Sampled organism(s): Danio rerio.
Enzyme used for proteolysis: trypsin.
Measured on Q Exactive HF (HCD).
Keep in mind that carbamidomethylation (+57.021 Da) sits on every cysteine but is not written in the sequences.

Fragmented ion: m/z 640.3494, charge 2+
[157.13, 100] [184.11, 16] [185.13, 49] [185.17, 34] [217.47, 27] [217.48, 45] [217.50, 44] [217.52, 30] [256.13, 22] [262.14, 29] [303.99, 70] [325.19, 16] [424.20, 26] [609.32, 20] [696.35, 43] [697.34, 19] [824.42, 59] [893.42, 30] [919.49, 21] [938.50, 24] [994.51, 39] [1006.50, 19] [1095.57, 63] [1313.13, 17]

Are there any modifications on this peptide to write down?
No, nothing to report.

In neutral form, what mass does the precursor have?
Applying (m/z − 1.00728) × 2 yields 1278.684 Da.

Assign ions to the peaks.
ion	m/z
a2	157.13
b2	185.13
y2	262.14
b4-H2O	325.19
y5	609.32
y6	696.35
y7	824.42
b9	919.49
y9	994.51
y10	1095.57

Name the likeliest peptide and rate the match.
AITGLQSFTVDK
Chance of being right: 0.99

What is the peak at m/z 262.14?
m/z 262.14, ion y2, the last 2 residues (DK), charge 1+.